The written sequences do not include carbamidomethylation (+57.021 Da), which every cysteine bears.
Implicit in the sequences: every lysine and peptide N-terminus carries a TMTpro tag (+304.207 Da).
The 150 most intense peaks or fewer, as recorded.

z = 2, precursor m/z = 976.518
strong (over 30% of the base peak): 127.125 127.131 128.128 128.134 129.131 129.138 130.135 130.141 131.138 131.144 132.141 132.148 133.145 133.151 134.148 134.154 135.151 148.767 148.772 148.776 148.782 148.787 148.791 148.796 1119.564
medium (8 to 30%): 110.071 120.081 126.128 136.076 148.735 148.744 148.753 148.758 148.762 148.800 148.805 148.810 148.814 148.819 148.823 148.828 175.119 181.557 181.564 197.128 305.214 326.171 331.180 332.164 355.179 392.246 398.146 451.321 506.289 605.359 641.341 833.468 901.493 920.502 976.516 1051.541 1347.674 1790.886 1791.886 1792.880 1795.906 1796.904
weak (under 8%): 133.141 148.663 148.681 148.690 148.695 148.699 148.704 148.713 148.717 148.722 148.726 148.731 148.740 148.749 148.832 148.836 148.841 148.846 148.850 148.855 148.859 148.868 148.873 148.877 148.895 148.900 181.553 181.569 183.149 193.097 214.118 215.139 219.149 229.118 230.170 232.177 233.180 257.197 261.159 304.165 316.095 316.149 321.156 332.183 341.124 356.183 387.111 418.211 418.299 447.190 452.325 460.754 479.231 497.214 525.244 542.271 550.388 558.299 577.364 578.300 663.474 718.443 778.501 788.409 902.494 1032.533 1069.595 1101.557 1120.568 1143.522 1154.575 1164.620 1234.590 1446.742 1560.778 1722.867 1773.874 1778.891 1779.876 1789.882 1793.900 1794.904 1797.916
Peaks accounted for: imm F 120.081; tag reporter 126.128; tag reporter 127.125; tag reporter 127.131; tag reporter 128.128; tag reporter 128.134; tag reporter 129.131; tag reporter 129.138; tag reporter 130.135; tag reporter 130.141; tag reporter 131.138; tag reporter 131.144; tag reporter 132.141; tag reporter 132.148; tag reporter 133.141; tag reporter 133.145; tag reporter 133.151; tag reporter 134.148; tag reporter 134.154; tag reporter 135.151; imm Y 136.076; y1 175.119; internal VFG 304.165; tag ion 305.214; internal IDS 316.149; y2-NH3 321.156; internal SML 332.164; b1 392.246; internal IDSM 447.190; internal SMLF 479.231; b2 506.289; y4-NH3 525.244; y4 542.271; a3 577.364; b3 605.359; y5 641.341; b4 718.443; y6 788.409; b5 833.468; y7 901.493; y7 isotope 902.494; b6 920.502; precursor(2+) 976.516; y8 1032.533; b7 1051.541; y9-H2O 1101.557; y9 1119.564; y9 isotope 1120.568; b8 1164.620; y10 1234.590; y11 1347.674; y12 1446.742; y13 1560.778
Proposed sequence: SNVIDSMLFVFGYR, almost certain, 99%
Share of listed intensity explained: 48%
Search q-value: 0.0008
Protein: Structural maintenance of chromosomes protein 4 (SMC4, Q9NTJ3)
Residues: 120-133
Organism: Homo sapiens
Measured neutral mass: 1951.021 Da
Residues whose order the peaks leave open: F11-Y13

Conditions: Species of origin: Homo sapiens. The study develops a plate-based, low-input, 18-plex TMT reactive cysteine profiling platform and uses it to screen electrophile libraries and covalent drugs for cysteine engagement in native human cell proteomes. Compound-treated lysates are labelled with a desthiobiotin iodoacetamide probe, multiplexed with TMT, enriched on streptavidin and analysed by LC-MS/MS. Sample details: strain: HEK293T; material: cell lysate; extract: DBIA-labelled cysteine peptides, streptavidin enrichment. Proteolysis was carried out with trypsin. The instrument was Orbitrap Eclipse, and the fragmentation method was HCD.